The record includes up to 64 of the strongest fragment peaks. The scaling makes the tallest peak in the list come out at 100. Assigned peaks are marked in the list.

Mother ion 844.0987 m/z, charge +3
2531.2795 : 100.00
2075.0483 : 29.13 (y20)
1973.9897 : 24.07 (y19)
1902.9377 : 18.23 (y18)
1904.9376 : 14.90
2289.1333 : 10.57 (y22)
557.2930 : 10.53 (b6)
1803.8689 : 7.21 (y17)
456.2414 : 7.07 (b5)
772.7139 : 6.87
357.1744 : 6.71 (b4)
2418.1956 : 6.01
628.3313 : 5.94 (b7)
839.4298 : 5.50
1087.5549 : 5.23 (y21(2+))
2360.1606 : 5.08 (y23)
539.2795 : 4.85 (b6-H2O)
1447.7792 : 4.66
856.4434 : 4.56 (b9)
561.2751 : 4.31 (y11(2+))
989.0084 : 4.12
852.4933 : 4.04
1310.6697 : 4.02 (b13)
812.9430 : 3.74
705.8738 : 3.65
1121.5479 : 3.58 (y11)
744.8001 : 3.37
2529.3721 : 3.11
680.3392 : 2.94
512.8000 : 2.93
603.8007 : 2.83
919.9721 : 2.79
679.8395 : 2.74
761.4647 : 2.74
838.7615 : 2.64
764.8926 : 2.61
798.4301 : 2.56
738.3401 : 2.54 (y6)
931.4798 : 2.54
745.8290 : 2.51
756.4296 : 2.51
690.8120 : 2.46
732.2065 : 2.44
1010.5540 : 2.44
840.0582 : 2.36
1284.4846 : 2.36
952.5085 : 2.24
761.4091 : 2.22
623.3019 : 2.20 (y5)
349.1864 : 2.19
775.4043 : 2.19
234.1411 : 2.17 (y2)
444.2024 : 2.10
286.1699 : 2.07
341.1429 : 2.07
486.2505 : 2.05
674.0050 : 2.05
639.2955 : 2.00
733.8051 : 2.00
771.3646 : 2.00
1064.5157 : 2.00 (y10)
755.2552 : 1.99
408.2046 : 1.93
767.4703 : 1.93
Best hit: LGADVTAVEFLGHVGGVGIDM[Oxidation]EISK
Certainty: 99%
Modifications: oxidation on M21 | Error: -1.7 ppm | Matched intensity: 40% | From protein: Dihydrolipoyl dehydrogenase, mitochondrial (DLD, F1N206) | Protein positions: 235-259 | Species: Bos taurus | Neutral mass: 2529.274 Da | Residues whose order the peaks leave open: L1-G2, F10-H13, G16-I19, M21-I23, S24-K25

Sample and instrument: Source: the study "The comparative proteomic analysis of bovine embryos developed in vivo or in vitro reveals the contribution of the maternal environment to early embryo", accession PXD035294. The sample derives from Bos taurus. Pools of 4 embryos lysed and digested with trypsin/LysC using the PreOmics iST kit; one embryo equivalent loaded on an Aurora C18 column, 120 min nanoElute gradient, timsTOF Pro PASEF DDA, spectral-count label-free quantification. The digest was prepared with trypsin. The data come from timsTOF.